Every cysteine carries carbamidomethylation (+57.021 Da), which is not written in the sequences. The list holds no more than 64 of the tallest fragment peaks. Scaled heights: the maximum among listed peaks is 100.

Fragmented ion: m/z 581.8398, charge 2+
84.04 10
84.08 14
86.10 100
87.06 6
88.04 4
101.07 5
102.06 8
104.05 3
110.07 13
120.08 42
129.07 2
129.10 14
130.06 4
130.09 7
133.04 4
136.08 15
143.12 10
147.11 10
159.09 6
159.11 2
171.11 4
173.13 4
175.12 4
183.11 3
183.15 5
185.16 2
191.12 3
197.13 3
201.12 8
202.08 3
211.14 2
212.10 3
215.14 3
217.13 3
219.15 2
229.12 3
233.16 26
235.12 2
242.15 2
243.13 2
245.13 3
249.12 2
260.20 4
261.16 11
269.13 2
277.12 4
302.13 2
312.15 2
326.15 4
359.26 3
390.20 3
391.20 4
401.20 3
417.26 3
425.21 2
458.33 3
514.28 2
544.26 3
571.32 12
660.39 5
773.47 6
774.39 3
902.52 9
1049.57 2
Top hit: LFEISDVVLK, probability 0.99
Chemical formula: C55H91N11O16
Monoisotopic mass: 1161.6645 Da
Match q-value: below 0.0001
Protein match: Elongation factor 1-beta (FARSB, A0A671XBF5)
Protein's organism: Sparus aurata
Measured neutral mass: 1161.665 Da
Order taken from the database: L1-F2, S5-D6
Fragment matches:
147.11 y1
260.20 y2
359.26 y3
458.33 y4
660.39 y6
773.47 y7
902.52 y8
261.16 b2
390.20 b3
129.10 y1-H2O
130.09 y1-NH3
233.16 a2
173.13 internal-IS-CO
183.11 internal-IS-H2O
201.12 internal-IS
215.14 internal-EI-CO
243.13 internal-EI
249.12 internal-FE-CO
277.12 internal-FE
302.13 internal-SDV
401.20 internal-SDVV
84.04 immonium E-H2O
84.08 immonium K-NH3
86.10 immonium L/I
88.04 immonium D
102.06 immonium E
120.08 immonium F

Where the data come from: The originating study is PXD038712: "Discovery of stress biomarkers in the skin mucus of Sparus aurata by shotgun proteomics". Species of origin: Sparus aurata. The protease here was trypsin. Measurements were performed with Q Exactive as the instrument.